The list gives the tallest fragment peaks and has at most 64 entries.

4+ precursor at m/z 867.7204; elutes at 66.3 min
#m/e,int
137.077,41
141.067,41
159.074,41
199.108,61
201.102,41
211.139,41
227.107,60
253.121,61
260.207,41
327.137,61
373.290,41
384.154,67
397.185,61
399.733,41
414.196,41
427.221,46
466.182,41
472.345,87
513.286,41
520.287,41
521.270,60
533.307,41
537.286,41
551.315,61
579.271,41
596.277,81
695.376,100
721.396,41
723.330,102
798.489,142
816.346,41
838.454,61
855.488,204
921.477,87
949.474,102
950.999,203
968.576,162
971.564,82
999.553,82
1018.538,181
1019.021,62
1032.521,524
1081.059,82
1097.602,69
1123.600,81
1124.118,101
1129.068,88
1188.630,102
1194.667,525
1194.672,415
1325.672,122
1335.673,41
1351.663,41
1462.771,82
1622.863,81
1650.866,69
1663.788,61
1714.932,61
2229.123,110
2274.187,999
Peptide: GENLSLVVHGPGDIRLENYPIPELGPNDVLLK - fairly high, 90%
Modified residues: none; Chemical formula: C156H251N41O48; Monoisotopic mass: 3466.8460 Da; Precursor error: +1.9 ppm; Backbone bonds with an ion: 10 of 31; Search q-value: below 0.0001; Source protein: Sorbitol dehydrogenase (Sord, Q64442); Protein's organism: Mus musculus; Stretches of unproven order: G1-L4, S5-N18, P26-D28, V29-K32
Fragment matches: {"159.074": "a2", "399.733": "y7++", "414.196": "b4", "472.345": "y4", "695.376": "b7-H2O", "838.454": "y8-NH3", "855.488": "y8", "950.999": "b18++", "968.576": "y9", "1032.521": "b19++", "1081.059": "b20++", "1097.602": "y10", "1129.068": "b21-NH3++", "1194.672": "y11", "1335.673": "b25++", "2274.187": "b21"}

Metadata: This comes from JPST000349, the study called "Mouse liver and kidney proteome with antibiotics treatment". Biological source: Mus musculus. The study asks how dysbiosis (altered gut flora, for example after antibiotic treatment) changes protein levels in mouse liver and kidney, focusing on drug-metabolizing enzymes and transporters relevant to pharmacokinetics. Sample details: material: liver. Enzyme: trypsin. Recorded on TripleTOF 5600.